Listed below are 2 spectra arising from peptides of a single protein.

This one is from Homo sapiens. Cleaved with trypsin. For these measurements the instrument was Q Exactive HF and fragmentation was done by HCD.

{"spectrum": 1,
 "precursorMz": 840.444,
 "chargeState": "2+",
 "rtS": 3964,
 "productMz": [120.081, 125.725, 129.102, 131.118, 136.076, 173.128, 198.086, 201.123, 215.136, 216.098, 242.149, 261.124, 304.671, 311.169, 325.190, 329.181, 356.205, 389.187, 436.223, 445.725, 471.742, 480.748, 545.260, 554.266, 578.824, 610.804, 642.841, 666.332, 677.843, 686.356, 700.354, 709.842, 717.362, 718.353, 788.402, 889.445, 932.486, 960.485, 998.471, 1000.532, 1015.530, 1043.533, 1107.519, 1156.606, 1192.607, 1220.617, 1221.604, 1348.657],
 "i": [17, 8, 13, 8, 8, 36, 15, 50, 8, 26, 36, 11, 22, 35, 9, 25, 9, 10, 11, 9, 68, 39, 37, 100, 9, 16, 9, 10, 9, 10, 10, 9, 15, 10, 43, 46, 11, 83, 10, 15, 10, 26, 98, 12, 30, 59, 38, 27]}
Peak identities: [(554.266, "b10(2+)"), (1107.519, "b10"), (960.485, "b9"), (471.742, "b9-18(2+)"), (1220.617, "b11"), (201.123, "internal-SL"), (889.445, "b8"), (788.402, "b7"), (480.748, "b9(2+)"), (545.260, "b10-18(2+)"), (242.149, "internal-LQ"), (173.128, "internal-SL-28"), (311.169, "internal-LQS-18"), (1192.607, "a11"), (1348.657, "b12"), (216.098, "internal-QS"), (329.181, "internal-LQS"), (610.804, "b11(2+)"), (198.086, "internal-QS-18"), (717.362, "b6"), (1156.606, "b11-64"), (932.486, "a9"), (261.124, "internal-M[Oxidation]L"), (436.223, "b4-17"), (389.187, "internal-M[Oxidation]LQ"), (666.332, "b12-17(2+)"), (718.353, "b13(2+)"), (356.205, "b3"), (709.842, "b13-17(2+)"), (136.076, "immonium Y")]
Match: QARPTYATAM[Oxidation]LQSLL
Probability correct: 0.99
Runners-up: none in contention

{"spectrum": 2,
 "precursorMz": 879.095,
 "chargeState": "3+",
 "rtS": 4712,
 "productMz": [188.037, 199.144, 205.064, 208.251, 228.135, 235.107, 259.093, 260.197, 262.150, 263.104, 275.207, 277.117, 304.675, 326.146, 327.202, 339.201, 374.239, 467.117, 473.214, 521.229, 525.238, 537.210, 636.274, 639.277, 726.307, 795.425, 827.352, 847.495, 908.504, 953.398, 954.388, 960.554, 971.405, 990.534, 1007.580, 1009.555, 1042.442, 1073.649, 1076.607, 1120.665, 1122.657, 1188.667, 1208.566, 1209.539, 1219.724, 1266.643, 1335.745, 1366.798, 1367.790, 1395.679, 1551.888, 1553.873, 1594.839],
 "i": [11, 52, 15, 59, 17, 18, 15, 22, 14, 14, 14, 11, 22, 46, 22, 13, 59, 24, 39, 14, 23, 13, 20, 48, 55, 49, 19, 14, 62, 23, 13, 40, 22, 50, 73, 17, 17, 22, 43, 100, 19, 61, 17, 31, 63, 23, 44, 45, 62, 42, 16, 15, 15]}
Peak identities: [(1188.667, "b12"), (374.239, "y3"), (726.307, "y7"), (199.144, "b2"), (639.277, "y6"), (1335.745, "b13"), (960.554, "b10"), (953.398, "y10-18"), (525.238, "y4"), (971.405, "y10"), (260.197, "y2"), (1073.649, "b11"), (327.202, "b4"), (827.352, "y8"), (228.135, "internal-VAG"), (1042.442, "y11"), (954.388, "y10-17")]
Match: VVAGVLHLGNIDFEEAGSTSGGC[Trioxidation]NLK
Probability correct: 0.90
Runners-up: none in contention

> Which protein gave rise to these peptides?
Unconventional myosin-VI (MYO6, Q9UM54).

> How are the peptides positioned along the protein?
VVAGVLHLGNIDFEEAGSTSGGCNLK (340-365), QARPTYATAMLQSLL (1279-1293).

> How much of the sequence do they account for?
Coverage by residue: 41 of 1294 (3%).